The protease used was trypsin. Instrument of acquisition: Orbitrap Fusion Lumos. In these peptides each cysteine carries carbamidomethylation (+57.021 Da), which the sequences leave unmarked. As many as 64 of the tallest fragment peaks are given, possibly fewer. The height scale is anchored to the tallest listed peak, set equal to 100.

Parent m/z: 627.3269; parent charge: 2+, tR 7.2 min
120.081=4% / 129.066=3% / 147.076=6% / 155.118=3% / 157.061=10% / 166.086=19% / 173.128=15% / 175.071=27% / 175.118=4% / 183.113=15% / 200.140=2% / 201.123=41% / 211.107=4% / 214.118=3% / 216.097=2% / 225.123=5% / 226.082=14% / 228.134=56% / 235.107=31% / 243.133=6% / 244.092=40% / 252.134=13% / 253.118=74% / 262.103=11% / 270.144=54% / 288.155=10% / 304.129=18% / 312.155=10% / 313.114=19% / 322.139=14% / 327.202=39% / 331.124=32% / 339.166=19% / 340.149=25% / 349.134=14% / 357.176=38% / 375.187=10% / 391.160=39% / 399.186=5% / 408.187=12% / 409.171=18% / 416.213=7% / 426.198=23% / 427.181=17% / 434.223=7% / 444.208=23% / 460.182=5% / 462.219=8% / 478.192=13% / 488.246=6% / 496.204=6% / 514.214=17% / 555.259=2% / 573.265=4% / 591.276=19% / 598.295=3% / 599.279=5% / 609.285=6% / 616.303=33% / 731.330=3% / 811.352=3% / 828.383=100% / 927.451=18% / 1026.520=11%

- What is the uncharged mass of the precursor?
  A neutral mass of 1252.639 Da follows from (m/z − 1.00728) × 2.

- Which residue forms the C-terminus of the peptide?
  The residue is arginine (R).

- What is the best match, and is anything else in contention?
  {"INVVPDQPSER": "high, 99%"}

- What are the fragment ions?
  175.118: y1
200.140: a2
211.107: b2-NH3
228.134: b2
312.155: int VPD
327.202: b3
488.246: y4
598.295: y5-H2O
599.279: y5-NH3
616.303: y5
731.330: y6
811.352: y7-NH3
828.383: y7
927.451: y8
1026.520: y9

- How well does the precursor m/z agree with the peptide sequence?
  -1.5 ppm, based on a calculated m/z of 627.3279.

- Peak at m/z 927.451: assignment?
  Ion: y8. m/z: 927.451. Corresponds to the last 8 residues (VPDQPSER), charge 1+.

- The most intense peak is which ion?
  m/z 828.383 is assigned as y7, that is, the last 7 residues (PDQPSER), charge 1+.

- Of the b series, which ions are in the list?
  b2 and b3.